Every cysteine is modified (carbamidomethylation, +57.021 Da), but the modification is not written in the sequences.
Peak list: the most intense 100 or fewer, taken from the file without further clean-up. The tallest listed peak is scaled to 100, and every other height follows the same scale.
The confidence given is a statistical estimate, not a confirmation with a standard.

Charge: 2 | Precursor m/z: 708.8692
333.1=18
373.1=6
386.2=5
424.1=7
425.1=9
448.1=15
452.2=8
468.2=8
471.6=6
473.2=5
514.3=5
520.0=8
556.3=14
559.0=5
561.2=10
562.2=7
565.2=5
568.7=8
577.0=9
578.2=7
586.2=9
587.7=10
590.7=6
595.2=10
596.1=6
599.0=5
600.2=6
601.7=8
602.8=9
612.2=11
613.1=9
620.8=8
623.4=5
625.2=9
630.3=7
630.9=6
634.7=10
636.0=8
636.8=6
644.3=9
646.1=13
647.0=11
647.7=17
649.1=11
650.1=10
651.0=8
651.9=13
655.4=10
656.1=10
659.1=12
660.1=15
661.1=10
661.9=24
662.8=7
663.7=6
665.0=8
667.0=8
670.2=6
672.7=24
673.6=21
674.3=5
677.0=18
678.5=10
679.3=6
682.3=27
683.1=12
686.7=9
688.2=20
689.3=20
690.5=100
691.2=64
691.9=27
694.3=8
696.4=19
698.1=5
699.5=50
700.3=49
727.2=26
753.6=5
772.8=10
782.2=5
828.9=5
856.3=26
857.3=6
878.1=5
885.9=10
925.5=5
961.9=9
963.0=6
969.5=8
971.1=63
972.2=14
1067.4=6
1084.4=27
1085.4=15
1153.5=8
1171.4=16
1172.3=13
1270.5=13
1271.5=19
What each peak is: 333.1 (y3 +SVK); 448.1 (y4 +D); 561.2 (y5 +I); 651.9 (y11^2); 386.2 (b3 +NRD); 612.2 (b5 +LL); 727.2 (b6 +D); 856.3 (b7 +E); 969.5 (b8 +I); 1084.4 (b9 +D); 1171.4 (b10 +S); 1270.5 (b11 +V); 595.2 (b5-NH3); 1067.4 (b9-NH3); 1153.5 (b10-H2O); 699.5 (parent-H2O^2); 857.3 (b7 13C); 1085.4 (b9 13C); 1172.3 (b10 13C)
Likeliest peptide: NRDLLDEIDSVK
Estimated probability: 0.99
PTMs: none | Formula: C59H101N17O23 | Monoisotopic mass: 1415.7256 Da | Mass error: -1.3 ppm | Intensity explained: 22% | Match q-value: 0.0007 | Observed mass: 1415.724 Da

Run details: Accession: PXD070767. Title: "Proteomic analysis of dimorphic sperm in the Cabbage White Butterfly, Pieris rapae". Source species: Pieris rapae rapae. Conditions of this sample: health: wild-caught adult male. Proteins were digested with trypsin. Which instrument and fragmentation? Orbitrap Fusion Lumos and CID. Fragments were measured at unit resolution, so match them within 0.5 m/z.